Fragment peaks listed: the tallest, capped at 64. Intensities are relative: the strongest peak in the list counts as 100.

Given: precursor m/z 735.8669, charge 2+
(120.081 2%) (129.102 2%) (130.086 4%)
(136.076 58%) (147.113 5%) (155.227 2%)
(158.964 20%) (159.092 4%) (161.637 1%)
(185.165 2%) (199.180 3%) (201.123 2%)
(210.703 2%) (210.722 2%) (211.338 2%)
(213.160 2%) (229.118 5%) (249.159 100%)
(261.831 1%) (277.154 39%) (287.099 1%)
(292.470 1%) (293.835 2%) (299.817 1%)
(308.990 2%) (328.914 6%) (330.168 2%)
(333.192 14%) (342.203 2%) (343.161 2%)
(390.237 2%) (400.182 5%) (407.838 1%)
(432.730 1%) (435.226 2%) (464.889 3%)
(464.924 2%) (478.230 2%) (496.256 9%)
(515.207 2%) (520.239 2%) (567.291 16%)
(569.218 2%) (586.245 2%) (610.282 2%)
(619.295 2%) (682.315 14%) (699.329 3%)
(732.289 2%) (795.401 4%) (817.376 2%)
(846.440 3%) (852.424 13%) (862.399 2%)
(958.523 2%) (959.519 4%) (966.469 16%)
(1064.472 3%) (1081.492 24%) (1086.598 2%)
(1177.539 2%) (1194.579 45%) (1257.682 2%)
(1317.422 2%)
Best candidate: YILDNGLDAYWK, probability 0.99
Mods: none | Elemental formula: C70H99N15O20 | Explained intensity: 80% | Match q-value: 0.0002 | Residues the ladder does not order: Y1-I2
Assignments:
  249.159 a(2)
  136.076 imm Y
  1194.579 y(10)
  277.154 b(2)
  1081.492 y(9)
  966.469 y(8)
  567.291 y(4)
  333.192 y(2)
  682.315 y(5)
  852.424 y(7)
  496.256 y(3)
  147.113 y(1)
  229.118 int. LD
  400.182 int. LDNG
  159.092 imm W
  795.401 y(6)
  130.086 y(1)-NH3
  1064.472 y(9)-NH3
  129.102 y(1)-H2O
  201.123 int. LD-CO
  390.237 b(3)
  343.161 int. LDN
  342.203 int. ILD
  287.099 int. DNG

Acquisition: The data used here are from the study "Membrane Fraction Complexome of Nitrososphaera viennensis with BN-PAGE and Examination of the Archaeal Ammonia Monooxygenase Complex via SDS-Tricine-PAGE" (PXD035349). Sample from Nitrososphaera viennensis EN76. Conditions of this sample: strain: EN76; material: membrane fraction; medium: freshwater medium with ammonium chloride and pyruvate; setting: continuous bioreactor culture; extract: n-dodecyl-beta-D-maltoside solubilised membrane proteins, gel bands. The proteins were cleaved with trypsin. Analysis was carried out on Q Exactive HF. These are deconvoluted peaks, so an ion of higher charge, the precursor included, can appear at its 1+ m/z.